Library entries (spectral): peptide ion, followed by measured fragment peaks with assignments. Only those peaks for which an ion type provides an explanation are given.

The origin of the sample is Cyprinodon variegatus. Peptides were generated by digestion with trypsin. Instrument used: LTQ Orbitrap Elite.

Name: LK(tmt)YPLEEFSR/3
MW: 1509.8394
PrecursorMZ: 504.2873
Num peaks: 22
120.081 11 F immonium
136.076 100 Y immonium
175.119 16 y(1)
183.149 23 internal-PL-CO
211.144 11 internal-PL
230.170 60 cleaved tag
243.134 8 internal-LE
245.124 12 y(2)-NH3
259.093 10 internal-EE
262.151 5 y(2)
340.186 8 internal-PLE
392.192 7 y(3)-NH3
409.219 13 y(3)
443.356 7 a(2)
471.349 65 b(2)
538.262 19 y(4)
606.417 11 a(3)
634.411 17 b(3)
649.293 7 y(5)-H2O
667.305 38 y(5)
780.388 35 y(6)
877.440 28 y(7)
Probability: 99%

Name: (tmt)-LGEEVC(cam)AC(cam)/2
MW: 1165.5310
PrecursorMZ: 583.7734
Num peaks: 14
102.055 12 E immonium
133.043 37 C(cam) immonium
179.049 92 y(1)
230.170 45 cleaved tag
232.076 11 y(2)-H2O
250.086 24 y(2)
315.259 12 a(1)
400.275 13 b(2)
501.322 24 a(3)
529.318 58 b(3)
630.367 58 a(4)
658.361 100 b(4)
729.435 27 a(5)
757.428 27 b(5)
Probability: 99%

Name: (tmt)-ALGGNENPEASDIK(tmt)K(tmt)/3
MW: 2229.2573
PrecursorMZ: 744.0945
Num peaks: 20
230.170 100 cleaved tag
273.213 22 a(1)
301.208 40 b(1)
376.276 19 y(1)
386.296 7 a(2)
414.291 24 b(2)
471.313 12 b(3)
528.335 15 b(4)
614.383 10 a(5)
642.377 34 b(5)
733.532 14 y(2)
771.417 28 b(6)
846.614 43 y(3)
857.465 12 a(7)
885.463 51 b(7)
961.641 6 y(4)
1048.676 12 y(5)
1119.712 12 y(6)
1345.814 52 y(8)
1384.641 11 b(12)
Probability: 99%

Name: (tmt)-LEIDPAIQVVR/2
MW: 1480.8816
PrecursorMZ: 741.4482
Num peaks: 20
158.093 3 y(1)-NH3
169.097 6 internal-PA
175.119 20 y(1)
228.135 4 internal-QV
230.170 29 cleaved tag
257.161 5 y(2)-NH3
274.187 5 y(2)
282.181 5 internal-PAI
315.259 9 a(1)
343.254 6 b(1)
410.240 10 internal-PAIQ
444.302 6 a(2)
472.296 17 b(2)
509.309 4 internal-PAIQV
700.408 39 b(4)
765.460 4 y(7)-NH3
782.489 100 y(7)
868.497 22 b(6)
981.589 10 b(7)
1139.639 5 y(10)
Probability: 99%

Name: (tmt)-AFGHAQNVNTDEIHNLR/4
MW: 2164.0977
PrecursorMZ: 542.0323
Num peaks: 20
110.071 100 H immonium
120.081 11 F immonium
175.119 20 y(1)
200.103 9 internal-AQ
230.170 42 cleaved tag
252.110 10 internal-HN
273.213 8 a(1)
301.208 18 b(1)
402.245 17 y(3)
505.297 75 b(3)
522.280 10 y(4)-NH3
539.305 61 y(4)
614.362 41 a(4)
642.352 61 b(4)
652.388 9 y(5)
713.393 31 b(5)
781.430 10 y(6)
841.453 42 b(6)
927.500 18 a(7)
955.495 43 b(7)
Probability: 99%

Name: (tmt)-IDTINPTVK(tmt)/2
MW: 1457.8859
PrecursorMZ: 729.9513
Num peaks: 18
230.170 100 cleaved tag
315.259 18 a(1)
343.254 16 b(1)
376.275 41 y(1)
458.281 60 b(2)
475.344 16 y(2)
531.333 15 a(3)
559.329 44 b(3)
576.390 4 y(3)
644.417 18 a(4)
654.402 5 b(4)-H2O
672.409 18 b(4)
673.446 55 y(4)
758.459 8 a(5)
786.456 33 b(5)
787.492 20 y(5)
984.553 5 b(7)
1001.612 4 y(7)
Probability: 99%